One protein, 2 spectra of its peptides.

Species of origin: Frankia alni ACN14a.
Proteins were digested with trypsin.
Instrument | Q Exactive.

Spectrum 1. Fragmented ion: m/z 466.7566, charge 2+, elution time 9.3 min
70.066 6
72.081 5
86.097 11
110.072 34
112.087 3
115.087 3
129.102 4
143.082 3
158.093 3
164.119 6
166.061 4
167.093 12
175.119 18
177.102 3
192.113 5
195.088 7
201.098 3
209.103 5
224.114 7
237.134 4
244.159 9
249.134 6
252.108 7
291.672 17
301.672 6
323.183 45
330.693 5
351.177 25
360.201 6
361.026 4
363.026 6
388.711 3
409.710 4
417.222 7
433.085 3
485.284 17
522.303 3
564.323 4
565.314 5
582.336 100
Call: VGGHPPGGVR (confidence 99%)
Matched peaks:
70.066 6 immonium P
72.081 5 immonium V
86.097 11 unknown
110.072 34 immonium H
112.087 3 immonium R-NH3
115.087 3 unknown
129.102 4 a(2)
143.082 3 unknown
158.093 3 y(1)-NH3
164.119 6 unknown
166.061 4 unknown
167.093 12 internal-GH-CO
175.119 18 y(1)
177.102 3 unknown
192.113 5 unknown
195.088 7 internal-GH
201.098 3 unknown
209.103 5 unknown
224.114 7 unknown
237.134 4 unknown
244.159 9 unknown
249.134 6 unknown
252.108 7 internal-GGH
291.672 17 y(6) 2+
301.672 6 unknown
323.183 45 a(4)
330.693 5 unknown
351.177 25 b(4)
360.201 6 y(7) 2+
361.026 4 unknown
363.026 6 unknown
388.711 3 y(8) 2+
409.710 4 unknown
417.222 7 y(9) 2+
433.085 3 unknown
485.284 17 y(5)
522.303 3 unknown
564.323 4 unknown
565.314 5 y(6)-NH3
582.336 100 y(6)

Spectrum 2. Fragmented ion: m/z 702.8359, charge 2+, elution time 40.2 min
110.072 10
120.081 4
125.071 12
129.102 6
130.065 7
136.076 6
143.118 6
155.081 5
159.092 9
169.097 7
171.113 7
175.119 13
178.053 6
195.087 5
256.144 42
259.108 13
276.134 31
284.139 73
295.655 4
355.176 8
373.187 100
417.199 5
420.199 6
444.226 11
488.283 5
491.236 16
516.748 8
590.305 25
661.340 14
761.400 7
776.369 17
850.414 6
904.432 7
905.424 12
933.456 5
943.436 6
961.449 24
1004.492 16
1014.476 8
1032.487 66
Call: HGGPAAVADGQAPWA (confidence 99%)
Matched peaks:
110.072 10 immonium H
120.081 4 unknown
125.071 12 unknown
129.102 6 unknown
130.065 7 unknown
136.076 6 unknown
143.118 6 internal-AV-CO
155.081 5 internal-GP
159.092 9 immonium W
169.097 7 internal-PA
171.113 7 internal-AV
175.119 13 unknown
178.053 6 unknown
195.087 5 b(2)
256.144 42 internal-PW-CO
259.108 13 unknown
276.134 31 y(2)
284.139 73 internal-PW
295.655 4 b(7) 2+
355.176 8 y(3)-H2O
373.187 100 y(3)
417.199 5 b(10) 2+
420.199 6 b(5)
444.226 11 y(4)
488.283 5 unknown
491.236 16 b(6)
516.748 8 b(12) 2+
590.305 25 b(7)
661.340 14 b(8)
761.400 7 unknown
776.369 17 b(9)
850.414 6 unknown
904.432 7 unknown
905.424 12 unknown
933.456 5 a(11)
943.436 6 b(11)-H2O
961.449 24 b(11)
1004.492 16 a(12)
1014.476 8 b(12)-H2O
1032.487 66 b(12)

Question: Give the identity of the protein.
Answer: SnoaL-like domain-containing protein (FRAAL4464, Q0RHC3).

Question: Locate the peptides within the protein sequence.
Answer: VGGHPPGGVR (22-31), HGGPAAVADGQAPWA (157-171).

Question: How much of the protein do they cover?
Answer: That is 25 of 171 residues, so 15%.